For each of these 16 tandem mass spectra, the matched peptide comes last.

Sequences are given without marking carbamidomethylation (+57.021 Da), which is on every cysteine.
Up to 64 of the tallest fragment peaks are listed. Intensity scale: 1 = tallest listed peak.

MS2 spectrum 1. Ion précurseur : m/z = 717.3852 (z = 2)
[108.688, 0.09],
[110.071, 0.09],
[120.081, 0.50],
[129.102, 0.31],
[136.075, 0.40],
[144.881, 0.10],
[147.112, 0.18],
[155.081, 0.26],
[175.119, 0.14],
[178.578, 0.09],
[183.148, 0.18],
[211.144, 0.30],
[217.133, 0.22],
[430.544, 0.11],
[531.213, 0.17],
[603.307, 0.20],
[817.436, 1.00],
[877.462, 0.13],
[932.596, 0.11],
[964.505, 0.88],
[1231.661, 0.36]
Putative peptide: TTGPLFTLADIER
Estimated confidence: 90%
Next best: none in contention
Mods: none
Share of listed intensity explained: 66%
Bond coverage: 5 of 12
Annotated peaks: 120.081 Imm-F, 155.081 internal-GP, 175.119 y1, 183.148 internal-PL-CO, 211.144 internal-PL, 603.307 y5, 817.436 y7, 964.505 y8, 1231.661 y11

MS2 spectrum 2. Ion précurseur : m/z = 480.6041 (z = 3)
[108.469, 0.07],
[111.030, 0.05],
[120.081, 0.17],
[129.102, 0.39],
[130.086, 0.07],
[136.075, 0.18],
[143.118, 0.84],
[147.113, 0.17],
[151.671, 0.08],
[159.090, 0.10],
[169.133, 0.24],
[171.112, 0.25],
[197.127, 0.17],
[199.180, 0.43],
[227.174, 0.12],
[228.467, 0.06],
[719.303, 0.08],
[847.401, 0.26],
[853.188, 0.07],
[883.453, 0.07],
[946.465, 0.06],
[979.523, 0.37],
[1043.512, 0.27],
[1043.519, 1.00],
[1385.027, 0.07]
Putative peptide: AVIIPVKYDFM[Oxidation]K
Estimated confidence: 99%
Next best: none in contention
Mods: oxidation on M11
Share of listed intensity explained: 85%
Bond coverage: 6 of 11
Annotated peaks: 120.081 Imm-F, 129.102 y1-H2O, 130.086 y1-NH3, 136.075 Imm-Y, 143.118 a2, 147.113 y1, 169.133 internal-PV-CO, 171.112 b2, 197.127 internal-PV, 199.180 internal-II-CO, 227.174 internal-II, 719.303 y5, 847.401 y6, 946.465 y7, 979.523 y8-CH4SO, 1043.519 y8

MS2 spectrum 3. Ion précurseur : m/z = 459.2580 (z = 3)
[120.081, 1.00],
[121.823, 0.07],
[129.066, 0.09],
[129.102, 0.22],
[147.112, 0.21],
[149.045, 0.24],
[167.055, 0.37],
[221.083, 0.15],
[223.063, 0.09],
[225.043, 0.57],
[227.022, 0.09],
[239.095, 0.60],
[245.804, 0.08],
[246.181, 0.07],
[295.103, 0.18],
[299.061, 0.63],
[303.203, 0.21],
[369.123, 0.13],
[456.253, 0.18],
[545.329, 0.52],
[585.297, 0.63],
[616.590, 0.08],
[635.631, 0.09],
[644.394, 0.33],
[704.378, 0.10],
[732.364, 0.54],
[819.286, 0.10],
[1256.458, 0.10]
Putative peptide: RALDEFVIEGVK
Estimated confidence: 99%
Next best: none in contention
Mods: none
Share of listed intensity explained: 51%
Bond coverage: 7 of 11
Annotated peaks: 120.081 Imm-F, 129.102 y1-H2O, 147.112 y1, 246.181 y2, 303.203 y3, 456.253 b4, 545.329 y5, 585.297 b5, 644.394 y6, 732.364 b6

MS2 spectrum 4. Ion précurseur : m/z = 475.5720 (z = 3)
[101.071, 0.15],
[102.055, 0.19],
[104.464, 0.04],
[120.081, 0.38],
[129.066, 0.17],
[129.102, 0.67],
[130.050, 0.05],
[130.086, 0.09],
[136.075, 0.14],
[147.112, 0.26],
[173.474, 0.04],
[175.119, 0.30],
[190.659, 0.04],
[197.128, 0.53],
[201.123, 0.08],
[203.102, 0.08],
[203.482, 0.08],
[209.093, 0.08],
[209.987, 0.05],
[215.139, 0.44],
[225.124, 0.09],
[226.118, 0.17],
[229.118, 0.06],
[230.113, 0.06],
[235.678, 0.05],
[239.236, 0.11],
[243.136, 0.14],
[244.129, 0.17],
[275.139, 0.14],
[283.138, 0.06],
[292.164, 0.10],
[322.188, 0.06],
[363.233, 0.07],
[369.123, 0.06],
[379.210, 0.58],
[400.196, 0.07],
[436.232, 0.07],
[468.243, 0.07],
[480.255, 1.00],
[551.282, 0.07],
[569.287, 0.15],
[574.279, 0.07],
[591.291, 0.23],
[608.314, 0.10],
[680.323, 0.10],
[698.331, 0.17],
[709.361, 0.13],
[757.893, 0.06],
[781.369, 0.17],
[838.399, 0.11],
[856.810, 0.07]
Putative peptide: EIDKTETQTGFR
Estimated confidence: 99%
Next best: none in contention
Mods: none
Share of listed intensity explained: 56%
Bond coverage: 8 of 11
Annotated peaks: 101.071 Imm-Q, 102.055 a1, 120.081 Imm-F, 175.119 y1, 201.123 internal-ID-CO, 215.139 a2, 225.124 b2-H2O, 229.118 internal-ID, 230.113 internal-TQ, 243.136 b2, 244.129 internal-DK, 322.188 y2, 379.210 y3, 400.196 b7-H2O++, 468.243 b4-H2O, 480.255 y4, 569.287 b5-H2O, 591.291 y5-NH3, 608.314 y5, 698.331 b6-H2O, 709.361 y6, 838.399 y7

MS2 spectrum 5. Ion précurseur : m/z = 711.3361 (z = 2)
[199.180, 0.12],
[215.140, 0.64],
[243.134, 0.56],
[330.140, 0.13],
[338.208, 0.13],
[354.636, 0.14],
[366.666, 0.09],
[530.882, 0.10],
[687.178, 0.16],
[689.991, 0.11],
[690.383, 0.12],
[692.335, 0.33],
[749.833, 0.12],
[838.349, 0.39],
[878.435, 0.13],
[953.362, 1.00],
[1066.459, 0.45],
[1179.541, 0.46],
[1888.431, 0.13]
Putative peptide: EILIDCDWTEK
Estimated confidence: 90%
Next best: none in contention
Mods: only the fixed ones
Share of listed intensity explained: 68%
Bond coverage: 4 of 10
Annotated peaks: 215.140 a2, 243.134 b2, 338.208 b3-H2O, 838.349 y6, 953.362 y7, 1066.459 y8, 1179.541 y9

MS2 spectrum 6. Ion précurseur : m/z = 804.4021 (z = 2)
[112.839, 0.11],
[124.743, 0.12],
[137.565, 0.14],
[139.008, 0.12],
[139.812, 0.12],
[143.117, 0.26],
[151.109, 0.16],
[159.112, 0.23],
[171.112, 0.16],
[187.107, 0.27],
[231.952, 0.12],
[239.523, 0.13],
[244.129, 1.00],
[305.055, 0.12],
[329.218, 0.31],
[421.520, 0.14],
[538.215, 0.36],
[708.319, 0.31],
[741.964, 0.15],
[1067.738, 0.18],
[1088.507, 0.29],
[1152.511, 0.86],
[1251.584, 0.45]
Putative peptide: SVGIVTNQTGIM[Oxidation]EDK
Estimated confidence: 90%
Next best: none in contention
Mods: oxidation on M12
Share of listed intensity explained: 64%
Bond coverage: 6 of 14
Annotated peaks: 143.117 internal-GI-CO, 159.112 a2, 171.112 internal-GI, 187.107 b2, 244.129 b3, 538.215 y4, 708.319 y6, 1152.511 y10, 1251.584 y11

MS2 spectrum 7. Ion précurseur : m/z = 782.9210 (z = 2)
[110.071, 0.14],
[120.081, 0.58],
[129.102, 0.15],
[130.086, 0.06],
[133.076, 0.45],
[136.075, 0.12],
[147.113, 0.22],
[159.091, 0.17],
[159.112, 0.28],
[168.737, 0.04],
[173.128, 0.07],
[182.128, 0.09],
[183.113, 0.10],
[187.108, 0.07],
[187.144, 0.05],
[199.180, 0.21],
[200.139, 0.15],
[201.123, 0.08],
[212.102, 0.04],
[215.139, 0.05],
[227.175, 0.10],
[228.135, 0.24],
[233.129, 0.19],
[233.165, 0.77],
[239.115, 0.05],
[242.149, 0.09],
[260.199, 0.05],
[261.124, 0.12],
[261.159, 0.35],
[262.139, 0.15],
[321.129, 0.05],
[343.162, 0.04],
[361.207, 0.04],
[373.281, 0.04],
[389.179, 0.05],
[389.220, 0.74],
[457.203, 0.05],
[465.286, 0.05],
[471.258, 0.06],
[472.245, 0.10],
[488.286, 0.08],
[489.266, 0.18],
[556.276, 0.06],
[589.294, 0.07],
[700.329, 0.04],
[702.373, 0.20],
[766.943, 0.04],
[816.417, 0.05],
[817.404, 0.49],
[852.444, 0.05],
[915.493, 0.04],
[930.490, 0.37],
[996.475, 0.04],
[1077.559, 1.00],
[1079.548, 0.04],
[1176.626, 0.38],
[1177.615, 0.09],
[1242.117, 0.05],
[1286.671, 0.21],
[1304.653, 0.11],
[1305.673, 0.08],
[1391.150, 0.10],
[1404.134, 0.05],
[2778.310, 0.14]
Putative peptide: FIQVFIDNVQVDK
Estimated confidence: 99%
Next best: none in contention
Mods: none
Share of listed intensity explained: 65%
Bond coverage: 10 of 12
Annotated peaks: 120.081 Imm-F, 129.102 y1-H2O, 130.086 y1-NH3, 147.113 y1, 200.139 internal-QV-CO, 228.135 internal-QV, 233.165 a2, 242.149 internal-IQ, 261.159 b2, 262.139 y2, 343.162 internal-IDN, 361.207 y3, 389.220 b3, 457.203 internal-DNVQ, 471.258 b4-NH3, 472.245 y4-NH3, 488.286 b4, 489.266 y4, 702.373 y6, 817.404 y7, 930.490 y8, 1077.559 y9, 1176.626 y10, 1286.671 b11-NH3

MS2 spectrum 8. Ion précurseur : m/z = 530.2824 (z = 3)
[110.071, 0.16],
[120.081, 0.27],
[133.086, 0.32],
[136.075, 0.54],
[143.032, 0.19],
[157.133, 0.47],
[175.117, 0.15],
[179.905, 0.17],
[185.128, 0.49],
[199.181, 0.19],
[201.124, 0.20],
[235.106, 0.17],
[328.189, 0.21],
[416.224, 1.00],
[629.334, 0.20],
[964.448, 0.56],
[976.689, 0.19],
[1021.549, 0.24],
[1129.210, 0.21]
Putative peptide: ALVDILYGDVNPSGR
Estimated confidence: 90%
Next best: none in contention
Mods: none
Share of listed intensity explained: 58%
Bond coverage: 5 of 14
Annotated peaks: 136.075 Imm-Y, 157.133 a2, 175.117 y1, 185.128 b2, 416.224 y4, 629.334 y6, 964.448 y9

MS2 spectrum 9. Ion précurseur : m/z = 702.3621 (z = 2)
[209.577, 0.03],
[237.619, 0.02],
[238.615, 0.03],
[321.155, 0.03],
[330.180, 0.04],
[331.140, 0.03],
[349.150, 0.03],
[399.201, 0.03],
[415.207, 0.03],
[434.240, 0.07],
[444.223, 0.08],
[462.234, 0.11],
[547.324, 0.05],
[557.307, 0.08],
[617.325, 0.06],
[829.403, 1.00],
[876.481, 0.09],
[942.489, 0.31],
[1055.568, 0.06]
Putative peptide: GGSFLLPDAEEIR
Estimated confidence: 90%
Next best: none in contention
Mods: none
Share of listed intensity explained: 87%
Bond coverage: 4 of 12
Annotated peaks: 321.155 a4, 331.140 b4-H2O, 349.150 b4, 415.207 y7++, 434.240 a5, 444.223 b5-H2O, 462.234 b5, 557.307 b6-H2O, 617.325 y5, 829.403 y7, 942.489 y8, 1055.568 y9

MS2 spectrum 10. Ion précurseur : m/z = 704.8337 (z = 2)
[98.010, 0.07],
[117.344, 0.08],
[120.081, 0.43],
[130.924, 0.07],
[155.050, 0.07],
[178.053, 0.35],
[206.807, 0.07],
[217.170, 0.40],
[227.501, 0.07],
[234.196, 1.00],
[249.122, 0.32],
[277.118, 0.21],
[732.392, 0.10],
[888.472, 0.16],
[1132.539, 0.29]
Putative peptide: FEDEGVQVETGAK
Estimated confidence: 90%
Next best: none in contention
Mods: none
Share of listed intensity explained: 41%
Bond coverage: 3 of 12
Annotated peaks: 120.081 Imm-F, 249.122 a2, 277.118 b2, 732.392 y7, 888.472 y9, 1132.539 y11

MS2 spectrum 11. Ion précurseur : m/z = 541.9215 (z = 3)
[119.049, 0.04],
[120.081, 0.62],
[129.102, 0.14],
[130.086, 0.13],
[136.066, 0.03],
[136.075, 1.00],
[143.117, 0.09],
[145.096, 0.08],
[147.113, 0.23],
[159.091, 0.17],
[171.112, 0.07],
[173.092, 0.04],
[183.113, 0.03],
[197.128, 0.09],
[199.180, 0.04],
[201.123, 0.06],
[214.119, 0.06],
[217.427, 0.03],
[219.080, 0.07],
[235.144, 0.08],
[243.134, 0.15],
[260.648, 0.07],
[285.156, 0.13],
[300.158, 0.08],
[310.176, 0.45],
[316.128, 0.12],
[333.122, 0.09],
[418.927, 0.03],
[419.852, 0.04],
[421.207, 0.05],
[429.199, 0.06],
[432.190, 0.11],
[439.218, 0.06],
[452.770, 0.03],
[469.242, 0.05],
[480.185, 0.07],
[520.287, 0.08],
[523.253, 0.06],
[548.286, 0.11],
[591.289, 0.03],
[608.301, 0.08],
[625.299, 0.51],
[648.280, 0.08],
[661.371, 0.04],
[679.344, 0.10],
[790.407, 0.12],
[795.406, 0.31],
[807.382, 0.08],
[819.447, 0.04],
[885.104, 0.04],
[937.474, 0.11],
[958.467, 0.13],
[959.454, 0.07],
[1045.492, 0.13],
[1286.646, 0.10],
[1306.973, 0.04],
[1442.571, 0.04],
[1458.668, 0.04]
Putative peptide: VNAM[Oxidation]FSYGIWEYK
Estimated confidence: 99%
Next best: none in contention
Mods: oxidation on M4
Share of listed intensity explained: 68%
Bond coverage: 10 of 12
Annotated peaks: 120.081 Imm-F, 129.102 y1-H2O, 130.086 y1-NH3, 136.075 Imm-Y, 143.117 internal-GI-CO, 147.113 y1, 159.091 Imm-W, 171.112 internal-GI, 214.119 b2, 219.080 internal-AM[Oxidation], 285.156 b3, 310.176 y2, 316.128 internal-WE, 333.122 internal-NAM[Oxidation], 421.207 y3-H2O, 432.190 b4, 439.218 y3, 523.253 y8++, 625.299 y4, 648.280 b6-H2O, 795.406 y6, 958.467 y7, 1045.492 y8

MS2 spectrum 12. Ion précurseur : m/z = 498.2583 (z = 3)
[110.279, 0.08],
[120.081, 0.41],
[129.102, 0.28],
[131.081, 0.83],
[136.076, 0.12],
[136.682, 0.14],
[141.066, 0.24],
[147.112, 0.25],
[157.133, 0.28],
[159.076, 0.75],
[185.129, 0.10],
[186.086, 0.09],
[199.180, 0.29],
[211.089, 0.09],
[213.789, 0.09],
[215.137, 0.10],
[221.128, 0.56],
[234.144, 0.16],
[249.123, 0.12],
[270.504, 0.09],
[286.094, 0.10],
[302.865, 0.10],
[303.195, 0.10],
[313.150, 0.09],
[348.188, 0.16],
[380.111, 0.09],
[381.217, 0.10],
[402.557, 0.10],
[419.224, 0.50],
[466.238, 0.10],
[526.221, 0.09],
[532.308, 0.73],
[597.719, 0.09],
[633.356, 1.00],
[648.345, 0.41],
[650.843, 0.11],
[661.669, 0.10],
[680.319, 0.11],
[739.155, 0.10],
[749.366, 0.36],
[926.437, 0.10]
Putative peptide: SASGTGTANLTIANSK
Estimated confidence: 90%
Next best: none in contention
Mods: none
Share of listed intensity explained: 56%
Bond coverage: 7 of 15
Annotated peaks: 129.102 y1-H2O, 131.081 a2, 141.066 b2-H2O, 147.112 y1, 157.133 internal-IA-CO, 159.076 b2, 185.129 internal-IA, 186.086 internal-AN, 215.137 internal-LT, 234.144 y2, 348.188 y3, 419.224 y4, 532.308 y5, 633.356 y6

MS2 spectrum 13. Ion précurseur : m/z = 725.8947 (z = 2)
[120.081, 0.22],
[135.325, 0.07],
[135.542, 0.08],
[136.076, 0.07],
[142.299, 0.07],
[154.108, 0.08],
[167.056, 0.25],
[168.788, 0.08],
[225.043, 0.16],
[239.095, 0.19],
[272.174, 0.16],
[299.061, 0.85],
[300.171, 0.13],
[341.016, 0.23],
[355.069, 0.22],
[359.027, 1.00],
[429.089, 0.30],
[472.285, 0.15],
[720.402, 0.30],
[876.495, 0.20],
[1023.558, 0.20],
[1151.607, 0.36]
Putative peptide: WLQFGVFTPLSR
Estimated confidence: 90%
Next best: none in contention
Mods: none
Share of listed intensity explained: 32%
Bond coverage: 5 of 11
Annotated peaks: 120.081 Imm-F, 272.174 a2, 300.171 b2, 472.285 y4, 720.402 y6, 876.495 y8, 1023.558 y9, 1151.607 y10

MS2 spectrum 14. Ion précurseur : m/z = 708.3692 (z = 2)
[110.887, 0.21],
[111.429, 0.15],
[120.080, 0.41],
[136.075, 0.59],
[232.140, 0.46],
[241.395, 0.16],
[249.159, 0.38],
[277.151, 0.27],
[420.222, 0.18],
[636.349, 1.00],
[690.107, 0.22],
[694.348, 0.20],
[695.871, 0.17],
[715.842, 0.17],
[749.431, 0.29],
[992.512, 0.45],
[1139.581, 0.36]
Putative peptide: LYFNEIGVTGFR
Estimated confidence: 90%
Next best: none in contention
Mods: none
Share of listed intensity explained: 66%
Bond coverage: 4 of 11
Annotated peaks: 120.080 Imm-F, 136.075 Imm-Y, 249.159 a2, 277.151 b2, 636.349 y6, 749.431 y7, 992.512 y9, 1139.581 y10

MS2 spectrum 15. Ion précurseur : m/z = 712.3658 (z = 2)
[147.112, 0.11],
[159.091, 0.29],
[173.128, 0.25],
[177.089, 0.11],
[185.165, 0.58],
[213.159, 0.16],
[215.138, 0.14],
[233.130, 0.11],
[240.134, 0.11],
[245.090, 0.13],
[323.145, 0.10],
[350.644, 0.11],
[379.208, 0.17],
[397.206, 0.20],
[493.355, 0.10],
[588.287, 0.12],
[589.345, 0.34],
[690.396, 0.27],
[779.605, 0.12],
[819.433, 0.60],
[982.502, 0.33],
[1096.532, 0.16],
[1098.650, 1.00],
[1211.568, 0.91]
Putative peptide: LVDNYETPLGFR
Estimated confidence: 99%
Next best: none in contention
Mods: none
Share of listed intensity explained: 54%
Bond coverage: 7 of 11
Annotated peaks: 185.165 a2, 213.159 b2, 379.208 y3, 589.345 y5, 690.396 y6, 819.433 y7, 982.502 y8, 1096.532 y9, 1211.568 y10

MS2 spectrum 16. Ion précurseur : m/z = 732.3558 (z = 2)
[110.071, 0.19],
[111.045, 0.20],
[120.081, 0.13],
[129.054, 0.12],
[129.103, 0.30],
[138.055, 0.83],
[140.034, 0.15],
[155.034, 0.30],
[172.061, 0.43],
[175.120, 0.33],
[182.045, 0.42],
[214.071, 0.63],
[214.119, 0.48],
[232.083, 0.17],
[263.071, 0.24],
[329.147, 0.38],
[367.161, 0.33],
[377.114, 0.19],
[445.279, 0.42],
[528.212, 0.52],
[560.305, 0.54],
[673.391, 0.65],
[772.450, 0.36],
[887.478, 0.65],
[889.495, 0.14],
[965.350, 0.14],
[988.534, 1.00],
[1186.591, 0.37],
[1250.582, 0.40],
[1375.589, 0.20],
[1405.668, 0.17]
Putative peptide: VNDM[Oxidation]TDVIDNALK
Estimated confidence: 99%
Next best: none in contention
Mods: oxidation on M4
Share of listed intensity explained: 46%
Bond coverage: 7 of 12
Annotated peaks: 129.103 y1-H2O, 214.119 b2, 263.071 internal-DM[Oxidation], 329.147 b3, 377.114 internal-NDM[Oxidation], 445.279 y4, 560.305 y5, 673.391 y6, 887.478 y8, 988.534 y9, 1186.591 y11-CH4SO

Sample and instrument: The sample analysed here came from Flavobacterium johnsoniae. The study asks which PorP/SprF-like shuttle proteins recognize Type B C-terminal domains (CTDs) of type IX secretion substrates in Flavobacterium johnsoniae. Strains producing sfGFP fused to various CTDs, or periplasmic sfGFP as a control, were cross-linked and anti-GFP pull-downs were analysed by label-free quantitative proteomics, with three biological replicates each injected three times. enzyme=trypsin. Mass spectrometer used: Q Exactive Plus. Peaks come from MaxQuant's processed lists, in which most multiply charged fragments are given as 1+.